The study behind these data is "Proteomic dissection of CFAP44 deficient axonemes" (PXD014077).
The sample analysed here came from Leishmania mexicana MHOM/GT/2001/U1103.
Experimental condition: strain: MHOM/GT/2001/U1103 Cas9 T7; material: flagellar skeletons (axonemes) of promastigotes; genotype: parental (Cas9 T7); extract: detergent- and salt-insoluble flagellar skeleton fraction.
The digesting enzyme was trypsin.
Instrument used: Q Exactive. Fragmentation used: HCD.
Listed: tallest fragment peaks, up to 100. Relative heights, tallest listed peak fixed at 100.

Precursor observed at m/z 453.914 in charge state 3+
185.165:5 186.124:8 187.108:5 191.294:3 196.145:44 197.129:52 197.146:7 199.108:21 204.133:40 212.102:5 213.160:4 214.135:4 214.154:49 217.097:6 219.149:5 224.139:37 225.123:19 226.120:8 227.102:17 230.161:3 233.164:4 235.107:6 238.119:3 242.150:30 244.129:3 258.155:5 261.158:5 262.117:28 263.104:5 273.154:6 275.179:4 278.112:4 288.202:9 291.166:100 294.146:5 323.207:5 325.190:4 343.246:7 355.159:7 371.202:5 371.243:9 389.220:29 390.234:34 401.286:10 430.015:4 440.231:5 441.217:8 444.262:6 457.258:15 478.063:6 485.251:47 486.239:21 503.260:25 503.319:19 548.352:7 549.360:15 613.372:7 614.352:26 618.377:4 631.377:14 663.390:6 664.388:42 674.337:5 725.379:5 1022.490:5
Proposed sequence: QLFNPEQLVSGK (99%)
Mods: none; Chemical formula: C61H98N16O19; Calculated monoisotopic mass: 1358.7194 Da; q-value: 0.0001; Measured neutral mass: 1358.720 Da; Stretches of unproven order: Q1-L2, P5-E6, G11-K12
Peak assignments:
291.166: y3+
214.154: a2+
485.251: b4-H2O+
204.133: y2+
224.139: b2-H2O+
390.234: y4+
242.150: b2+
389.220: b3+
262.117: internal-FN
614.352: y6-NH3+
503.260: b4+
199.108: internal-PE-CO
486.239: b4-NH3+
503.319: y5+
225.123: b2-NH3+
227.102: internal-PE
631.377: y6+
226.120: internal-VSG-H2O
186.124: y2-H2O+
613.372: y6-H2O+
355.159: internal-PEQ
273.154: y3-H2O+
187.108: y2-NH3+
261.158: internal-LF
212.102: internal-NP
185.165: internal-LV-CO
213.160: internal-LV
233.164: internal-LF-CO
244.129: internal-VSG